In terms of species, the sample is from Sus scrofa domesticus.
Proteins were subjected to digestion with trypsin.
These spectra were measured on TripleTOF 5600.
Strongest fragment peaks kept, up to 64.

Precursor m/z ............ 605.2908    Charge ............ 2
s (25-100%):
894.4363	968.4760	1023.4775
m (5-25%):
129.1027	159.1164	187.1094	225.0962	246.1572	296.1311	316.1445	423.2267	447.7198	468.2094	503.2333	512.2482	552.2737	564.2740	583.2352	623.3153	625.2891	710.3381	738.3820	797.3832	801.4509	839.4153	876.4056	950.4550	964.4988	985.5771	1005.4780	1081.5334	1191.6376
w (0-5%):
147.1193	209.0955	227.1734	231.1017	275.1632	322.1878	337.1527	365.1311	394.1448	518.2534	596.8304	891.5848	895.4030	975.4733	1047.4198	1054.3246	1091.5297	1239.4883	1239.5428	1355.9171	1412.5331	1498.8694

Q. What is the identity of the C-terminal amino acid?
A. Residue: arginine (R).

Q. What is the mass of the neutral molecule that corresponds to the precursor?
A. From (m/z − 1.00728) × 2 we get 1208.567 Da.

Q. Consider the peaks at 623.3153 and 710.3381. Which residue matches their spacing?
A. Gap 87.0228: serine (S), residue mass 87.0320.

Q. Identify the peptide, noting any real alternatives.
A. SVEPSSAETFR
Reliability: 99%

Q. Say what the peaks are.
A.
322.1878,y2
423.2267,y3
552.2737,y4
623.3153,y5
710.3381,y6
797.3832,y7
894.4363,y8
447.7198,y8^2+
1023.4775,y9
512.2482,y9^2+
187.1094,b2
316.1445,b3
876.4056,y8-H2O
1005.4780,y9-H2O
503.2333,y9-H2O^2+